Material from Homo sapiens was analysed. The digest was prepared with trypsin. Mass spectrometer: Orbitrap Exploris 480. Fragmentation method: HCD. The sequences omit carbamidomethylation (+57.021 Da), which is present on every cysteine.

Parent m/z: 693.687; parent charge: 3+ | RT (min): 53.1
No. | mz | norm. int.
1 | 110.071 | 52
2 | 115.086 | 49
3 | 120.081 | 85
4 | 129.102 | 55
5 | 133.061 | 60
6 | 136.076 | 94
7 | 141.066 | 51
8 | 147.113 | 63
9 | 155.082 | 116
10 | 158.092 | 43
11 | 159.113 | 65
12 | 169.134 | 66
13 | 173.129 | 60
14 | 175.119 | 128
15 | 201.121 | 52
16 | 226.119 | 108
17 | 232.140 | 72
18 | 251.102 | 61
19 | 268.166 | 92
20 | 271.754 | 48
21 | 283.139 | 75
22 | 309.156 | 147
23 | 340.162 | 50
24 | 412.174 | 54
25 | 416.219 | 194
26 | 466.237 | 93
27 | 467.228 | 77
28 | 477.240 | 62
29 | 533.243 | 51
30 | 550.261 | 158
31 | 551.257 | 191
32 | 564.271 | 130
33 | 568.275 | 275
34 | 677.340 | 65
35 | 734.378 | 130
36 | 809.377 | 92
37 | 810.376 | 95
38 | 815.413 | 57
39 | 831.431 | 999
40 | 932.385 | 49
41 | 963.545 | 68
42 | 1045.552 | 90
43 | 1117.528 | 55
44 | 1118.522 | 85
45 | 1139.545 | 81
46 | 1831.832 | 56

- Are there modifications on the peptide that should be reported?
  No reportable modification.

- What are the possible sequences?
  1. GPGQEVPGSPQTLPGISSSQR, confident, 99%

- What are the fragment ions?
  175.119 = y_1; 477.240 = y_4; 564.271 = y_5; 734.378 = y_7; 831.431 = y_8; 416.219 = y_8++; 1045.552 = y_10; 155.082 = b_2; 340.162 = b_4; 568.275 = b_6; 809.377 = b_9; 158.092 = y_1-NH3; 550.261 = b_6-H2O; 1117.528 = b_12-H2O; 1118.522 = b_12-NH3; 173.129 = internal IS-CO; 201.121 = internal IS; 226.119 = internal PQ; 268.166 = internal LPG; 283.139 = internal PGQ; 810.376 = b_9 isotope